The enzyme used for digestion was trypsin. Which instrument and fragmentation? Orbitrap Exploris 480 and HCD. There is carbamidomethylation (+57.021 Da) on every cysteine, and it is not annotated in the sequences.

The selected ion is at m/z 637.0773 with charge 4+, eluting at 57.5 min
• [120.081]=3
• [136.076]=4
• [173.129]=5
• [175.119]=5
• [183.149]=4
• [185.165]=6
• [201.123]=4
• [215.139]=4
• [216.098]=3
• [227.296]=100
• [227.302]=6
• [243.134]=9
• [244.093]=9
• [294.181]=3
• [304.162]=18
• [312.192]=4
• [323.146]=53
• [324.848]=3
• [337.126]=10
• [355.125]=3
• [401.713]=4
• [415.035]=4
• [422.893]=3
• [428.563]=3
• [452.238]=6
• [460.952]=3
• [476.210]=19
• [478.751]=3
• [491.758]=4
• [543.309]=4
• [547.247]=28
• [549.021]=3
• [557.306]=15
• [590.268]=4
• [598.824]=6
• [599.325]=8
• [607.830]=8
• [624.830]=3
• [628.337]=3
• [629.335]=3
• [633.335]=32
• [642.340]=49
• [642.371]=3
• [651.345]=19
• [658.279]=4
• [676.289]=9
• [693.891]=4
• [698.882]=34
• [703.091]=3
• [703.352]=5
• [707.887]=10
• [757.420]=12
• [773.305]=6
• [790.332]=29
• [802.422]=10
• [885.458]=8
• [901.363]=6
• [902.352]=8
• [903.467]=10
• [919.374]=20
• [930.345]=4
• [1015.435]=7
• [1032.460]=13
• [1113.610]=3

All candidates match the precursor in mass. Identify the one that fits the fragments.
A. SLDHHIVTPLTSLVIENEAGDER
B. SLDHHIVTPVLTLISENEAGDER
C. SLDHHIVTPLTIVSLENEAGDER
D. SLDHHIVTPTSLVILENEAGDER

SLDHHIVTPLTSLVIENEAGDER, choice A. In terms of matched b and y ions, the counts are 21 for A, 14 for B, 19 for C and 17 for D.

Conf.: 99%
Peak identities: 173.129 a2 | 175.119 y1 | 201.123 b2 | 215.139 internal LT | 216.098 internal EN-CO | 243.134 internal IE | 244.093 internal EN | 294.181 internal TPL-H2O | 304.162 y2 | 312.192 internal TPL | 401.713 b7++ | 452.238 b8++ | 476.210 y4 | 491.758 b9-H2O++ | 547.247 y5 | 557.306 b10++ | 590.268 b5 | 598.824 b11-H2O++ | 599.325 b11-H2O++ 13C | 607.830 b11++ | 642.340 b12-H2O++ | 651.345 b12++ | 658.279 y6-H2O | 676.289 y6 | 698.882 b13-H2O++ | 703.352 b6 | 707.887 b13++ | 757.420 b14++ | 773.305 y7-NH3 | 790.332 y7 | 802.422 b7 | 885.458 b8-H2O | 901.363 y8-H2O | 902.352 y8-NH3 | 903.467 b8 | 919.374 y8 | 1015.435 y9-NH3 | 1032.460 y9 | 1113.610 b10